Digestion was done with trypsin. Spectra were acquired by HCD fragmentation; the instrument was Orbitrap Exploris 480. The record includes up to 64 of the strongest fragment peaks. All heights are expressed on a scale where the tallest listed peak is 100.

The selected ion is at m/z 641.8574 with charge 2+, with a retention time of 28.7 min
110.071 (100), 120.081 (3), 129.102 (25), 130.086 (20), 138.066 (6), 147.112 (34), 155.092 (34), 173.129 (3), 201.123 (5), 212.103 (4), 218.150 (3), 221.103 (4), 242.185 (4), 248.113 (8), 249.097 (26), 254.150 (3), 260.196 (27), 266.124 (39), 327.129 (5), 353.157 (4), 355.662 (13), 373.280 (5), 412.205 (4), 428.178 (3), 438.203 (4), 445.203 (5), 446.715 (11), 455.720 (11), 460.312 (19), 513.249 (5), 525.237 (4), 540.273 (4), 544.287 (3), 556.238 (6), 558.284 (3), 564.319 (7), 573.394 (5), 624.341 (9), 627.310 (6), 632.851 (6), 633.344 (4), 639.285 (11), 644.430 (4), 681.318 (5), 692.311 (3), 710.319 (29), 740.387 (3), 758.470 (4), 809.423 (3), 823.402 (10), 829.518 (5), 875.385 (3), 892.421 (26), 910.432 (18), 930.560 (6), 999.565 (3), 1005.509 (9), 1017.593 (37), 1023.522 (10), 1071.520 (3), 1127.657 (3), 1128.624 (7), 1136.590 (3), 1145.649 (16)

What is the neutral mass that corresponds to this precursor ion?
The calculation (m/z − 1.00728) × 2 returns 1281.700 Da.

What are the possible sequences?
{"HQSTANAISILK": "99%"}

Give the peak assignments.
110.071 H immonium; 129.102 y1-H2O; 130.086 y1-NH3; 147.112 y1; 173.129 int(IS-CO); 201.123 int(IS); 242.185 y2-H2O; 248.113 b2-H2O; 249.097 b2-NH3; 260.196 y2; 266.124 b2; 353.157 b3; 355.662 b7++; 373.280 y3; 412.205 b8++; 446.715 b9-H2O++; 455.720 b9++; 460.312 y4; 525.237 b5; 564.319 y11-H2O++; 573.394 y5; 632.851 parent-H2O++; 633.344 parent-NH3++; 639.285 b6; 644.430 y6; 692.311 b7-H2O; 710.319 b7; 758.470 y7; 823.402 b8; 829.518 y8; 892.421 b9-H2O; 910.432 b9; 930.560 y9; 1005.509 b10-H2O; 1017.593 y10; 1023.522 b10; 1128.624 y11-NH3; 1136.590 b11; 1145.649 y11

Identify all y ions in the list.
y1, y2, y3, y4, y5, y6, y7, y8, y9, y10 and y11.

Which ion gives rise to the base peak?
m/z 110.071 = H immonium; the immonium ion of histidine.

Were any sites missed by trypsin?
No.

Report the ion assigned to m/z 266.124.
The ion b2 accounts for m/z 266.124: the first 2 residues (HQ), charge 1+.